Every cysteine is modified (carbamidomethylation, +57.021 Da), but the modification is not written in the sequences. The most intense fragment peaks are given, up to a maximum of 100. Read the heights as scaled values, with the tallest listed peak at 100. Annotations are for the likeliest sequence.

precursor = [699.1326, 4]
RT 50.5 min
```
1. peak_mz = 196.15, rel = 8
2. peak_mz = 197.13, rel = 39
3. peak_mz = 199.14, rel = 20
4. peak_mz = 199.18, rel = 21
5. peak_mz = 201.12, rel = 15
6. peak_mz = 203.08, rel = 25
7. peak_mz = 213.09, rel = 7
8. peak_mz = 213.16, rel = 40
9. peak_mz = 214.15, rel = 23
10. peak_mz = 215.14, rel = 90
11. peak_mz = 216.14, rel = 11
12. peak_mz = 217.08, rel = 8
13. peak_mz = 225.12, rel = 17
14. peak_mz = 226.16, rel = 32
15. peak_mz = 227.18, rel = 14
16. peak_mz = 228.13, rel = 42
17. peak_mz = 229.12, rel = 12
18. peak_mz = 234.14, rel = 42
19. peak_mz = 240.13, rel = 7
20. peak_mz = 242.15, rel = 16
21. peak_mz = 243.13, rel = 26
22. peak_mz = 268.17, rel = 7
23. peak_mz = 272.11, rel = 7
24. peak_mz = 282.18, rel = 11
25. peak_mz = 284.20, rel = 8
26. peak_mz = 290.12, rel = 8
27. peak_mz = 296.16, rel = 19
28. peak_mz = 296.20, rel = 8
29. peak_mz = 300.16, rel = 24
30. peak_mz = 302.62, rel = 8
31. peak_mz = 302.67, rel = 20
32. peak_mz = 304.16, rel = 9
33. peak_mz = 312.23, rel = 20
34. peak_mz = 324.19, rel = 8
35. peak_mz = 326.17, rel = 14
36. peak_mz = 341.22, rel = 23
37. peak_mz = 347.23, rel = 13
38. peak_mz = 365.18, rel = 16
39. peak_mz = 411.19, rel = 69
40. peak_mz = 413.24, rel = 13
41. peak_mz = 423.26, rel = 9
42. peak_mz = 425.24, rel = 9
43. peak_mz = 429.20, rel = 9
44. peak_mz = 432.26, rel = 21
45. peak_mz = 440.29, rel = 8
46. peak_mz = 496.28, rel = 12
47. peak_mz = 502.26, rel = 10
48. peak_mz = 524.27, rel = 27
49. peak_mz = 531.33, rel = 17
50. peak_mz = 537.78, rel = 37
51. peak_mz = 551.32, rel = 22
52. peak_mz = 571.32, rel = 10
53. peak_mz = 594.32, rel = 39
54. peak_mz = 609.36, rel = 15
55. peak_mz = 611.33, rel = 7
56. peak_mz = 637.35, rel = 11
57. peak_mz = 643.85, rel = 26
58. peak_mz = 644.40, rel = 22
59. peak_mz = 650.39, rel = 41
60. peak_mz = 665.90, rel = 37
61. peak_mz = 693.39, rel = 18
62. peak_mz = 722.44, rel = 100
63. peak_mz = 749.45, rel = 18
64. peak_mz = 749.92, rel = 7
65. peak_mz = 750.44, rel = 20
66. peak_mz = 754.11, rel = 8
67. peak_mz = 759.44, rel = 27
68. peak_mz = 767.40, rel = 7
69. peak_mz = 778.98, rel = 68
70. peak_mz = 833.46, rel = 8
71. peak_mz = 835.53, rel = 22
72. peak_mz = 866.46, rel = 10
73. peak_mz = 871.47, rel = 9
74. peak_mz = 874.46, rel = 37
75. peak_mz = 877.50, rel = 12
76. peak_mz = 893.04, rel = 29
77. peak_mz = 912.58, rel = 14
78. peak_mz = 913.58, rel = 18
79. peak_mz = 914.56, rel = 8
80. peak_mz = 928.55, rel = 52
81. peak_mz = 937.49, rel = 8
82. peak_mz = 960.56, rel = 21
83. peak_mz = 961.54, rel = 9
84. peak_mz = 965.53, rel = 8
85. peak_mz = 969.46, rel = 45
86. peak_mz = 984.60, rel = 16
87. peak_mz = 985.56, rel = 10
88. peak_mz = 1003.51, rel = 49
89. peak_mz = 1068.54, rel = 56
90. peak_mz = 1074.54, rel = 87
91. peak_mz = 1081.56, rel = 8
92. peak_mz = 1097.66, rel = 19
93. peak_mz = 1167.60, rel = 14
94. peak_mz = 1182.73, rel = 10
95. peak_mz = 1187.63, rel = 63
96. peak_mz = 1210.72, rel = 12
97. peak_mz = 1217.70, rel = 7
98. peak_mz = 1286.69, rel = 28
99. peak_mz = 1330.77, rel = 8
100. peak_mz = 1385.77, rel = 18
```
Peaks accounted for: 1074.54: y9 | 1187.63: y10 | 1068.54: b10 | 1003.51: y8 | 650.39: int(PKPDLV) | 594.32: y10++ | 874.46: y7 | 537.78: y9++ | 1286.69: y11 | 759.44: y6 | 643.85: y11++ | 203.08: b2 | 341.22: int(VQI) | 644.40: y5 | 551.32: int(PKPDL) | 960.56: y17-H2O++ | 432.26: y3 | 312.23: int(LVV) | 693.39: y12++ | 1385.77: y12 | 531.33: y4 | 1167.60: b11 | 326.17: int(PDL) | 413.24: int(VLAE) | 502.26: y8++ | 425.24: int(PDLV) | 304.16: y2 | 429.20: int(LAED) | 290.12: b3 | 440.29: int(LVVQ) | 284.20: int(VLA) | 272.11: b3-H2O
Candidates:
#1 MASEPKPDLVVQIVVLAEDDLVKER (confidence 0.99)
Elemental formula: C123H209N31O40S; Monoisotopic mass: 2792.4994 Da; Precursor error: +0.7 ppm; Bond coverage: 15 of 24; Protein: Phosphorylase b kinase regulatory subunit (EmuJ_000568500, A0A068Y7W7); Taxon: Echinococcus multilocularis

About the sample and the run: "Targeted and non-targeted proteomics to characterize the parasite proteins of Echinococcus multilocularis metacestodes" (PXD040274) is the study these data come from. The sample was sourced from Echinococcus multilocularis. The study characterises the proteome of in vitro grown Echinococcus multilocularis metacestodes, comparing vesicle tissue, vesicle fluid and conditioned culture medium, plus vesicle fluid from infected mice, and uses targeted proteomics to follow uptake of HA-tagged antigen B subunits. The sample: material: metacestode vesicle tissue; method: nanoLC C18, Q Exactive, data-dependent label-free. Digest: trypsin. Acquired with HCD fragmentation.